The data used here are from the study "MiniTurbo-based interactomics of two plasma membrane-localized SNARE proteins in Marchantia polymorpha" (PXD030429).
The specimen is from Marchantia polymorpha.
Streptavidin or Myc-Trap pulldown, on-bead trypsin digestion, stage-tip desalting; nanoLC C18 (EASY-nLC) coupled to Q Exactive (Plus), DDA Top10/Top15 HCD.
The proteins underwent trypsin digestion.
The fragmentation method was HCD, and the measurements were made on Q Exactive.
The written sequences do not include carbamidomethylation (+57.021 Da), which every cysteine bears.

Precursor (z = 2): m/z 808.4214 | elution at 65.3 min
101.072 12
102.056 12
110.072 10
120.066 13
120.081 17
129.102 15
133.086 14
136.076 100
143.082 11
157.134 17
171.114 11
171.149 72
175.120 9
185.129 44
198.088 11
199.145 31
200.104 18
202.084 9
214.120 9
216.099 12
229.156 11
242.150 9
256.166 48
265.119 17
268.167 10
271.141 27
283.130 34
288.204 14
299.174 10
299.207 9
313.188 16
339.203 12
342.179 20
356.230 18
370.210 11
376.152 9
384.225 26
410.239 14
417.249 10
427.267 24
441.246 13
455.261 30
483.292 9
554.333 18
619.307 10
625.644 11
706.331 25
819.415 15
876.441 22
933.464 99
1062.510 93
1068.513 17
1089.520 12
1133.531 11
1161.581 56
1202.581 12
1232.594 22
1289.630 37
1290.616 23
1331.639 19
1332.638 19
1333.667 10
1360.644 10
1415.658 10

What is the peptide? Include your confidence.
LAAAGAVEGGLSSDELR
Estimated confidence: 99%

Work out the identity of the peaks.
y9	933.464
y10	1062.510
y11	1161.581
b3	256.166
b2	185.129
y13	1289.630
b6	455.261
internal-AAAG	271.141
b5	384.225
y6	706.331
a6	427.267
y8	876.441
y12	1232.594
internal-AAG	200.104
a5	356.230
b7	554.333
a2	157.134
y7	819.415
y2	288.204
imm E	102.056
internal-AA	143.082
internal-AV	171.114
internal-AGAV	299.174
y3	417.249
y5	619.307
internal-AAA	214.120
y1	175.120

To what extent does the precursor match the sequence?
+4.3 ppm, based on a calculated m/z of 808.4179.

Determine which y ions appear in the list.
y1, y2, y3, y5, y6, y7, y8, y9, y10, y11, y12 and y13.

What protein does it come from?
Uncharacterized protein (AXG93_4324s1290, A0A176W1P3), residues 1032 to 1048.

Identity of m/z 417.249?
m/z 417.249 is assigned as y3, that is, the last 3 residues (ELR), charge 1+.